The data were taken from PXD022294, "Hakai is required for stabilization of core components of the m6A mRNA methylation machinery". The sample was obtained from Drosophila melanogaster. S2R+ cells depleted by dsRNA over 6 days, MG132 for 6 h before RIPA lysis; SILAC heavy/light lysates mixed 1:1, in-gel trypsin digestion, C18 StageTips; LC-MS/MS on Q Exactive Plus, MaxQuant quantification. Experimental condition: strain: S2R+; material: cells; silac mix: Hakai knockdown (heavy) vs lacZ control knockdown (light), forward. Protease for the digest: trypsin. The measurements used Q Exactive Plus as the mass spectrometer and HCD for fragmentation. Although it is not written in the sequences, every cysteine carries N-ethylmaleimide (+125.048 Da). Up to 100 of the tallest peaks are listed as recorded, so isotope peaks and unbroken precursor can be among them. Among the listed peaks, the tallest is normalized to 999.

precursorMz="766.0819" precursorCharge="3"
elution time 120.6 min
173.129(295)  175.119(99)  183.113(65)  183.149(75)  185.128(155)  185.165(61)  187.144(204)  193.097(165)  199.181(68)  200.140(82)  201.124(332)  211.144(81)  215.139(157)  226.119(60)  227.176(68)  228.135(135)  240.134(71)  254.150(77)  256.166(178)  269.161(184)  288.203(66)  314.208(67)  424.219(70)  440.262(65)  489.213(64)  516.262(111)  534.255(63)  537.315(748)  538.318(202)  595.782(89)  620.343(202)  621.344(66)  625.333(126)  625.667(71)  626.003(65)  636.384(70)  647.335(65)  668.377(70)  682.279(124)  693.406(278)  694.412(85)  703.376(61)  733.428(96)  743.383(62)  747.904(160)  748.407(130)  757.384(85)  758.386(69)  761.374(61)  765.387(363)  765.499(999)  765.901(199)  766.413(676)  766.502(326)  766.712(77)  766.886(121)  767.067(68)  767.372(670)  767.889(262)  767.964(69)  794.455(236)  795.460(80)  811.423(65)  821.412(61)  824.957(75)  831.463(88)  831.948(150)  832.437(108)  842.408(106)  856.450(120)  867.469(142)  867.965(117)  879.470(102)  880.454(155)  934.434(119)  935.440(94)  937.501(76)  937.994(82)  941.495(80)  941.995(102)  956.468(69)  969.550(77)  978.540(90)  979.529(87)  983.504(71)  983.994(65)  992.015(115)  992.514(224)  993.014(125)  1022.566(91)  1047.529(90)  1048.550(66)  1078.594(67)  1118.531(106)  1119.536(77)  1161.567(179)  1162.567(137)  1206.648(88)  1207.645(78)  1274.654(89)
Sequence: ALTKDNNVLGTFDLTGVPPAPR
Chance of being right: 0.99
Mods: none
Monoisotopic mass: 2295.2223 Da
Mass error: +0.7 ppm
Bond coverage: 11 of 21
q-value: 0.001
Peak assignments: 175.119: y1; 185.128: b2; 254.150: internal GVP; 269.161: y5 2+; 440.262: y4; 537.315: y5; 538.318: y5 iso1; 625.333: b6-H2O; 636.384: y6; 693.406: y7; 694.412: y7 iso1; 743.383: b14-NH3 2+; 757.384: b7; 758.386: b7 iso1; 794.455: y8; 795.460: y8 iso1; 856.450: b8; 941.995: y18 2+; 1022.566: y10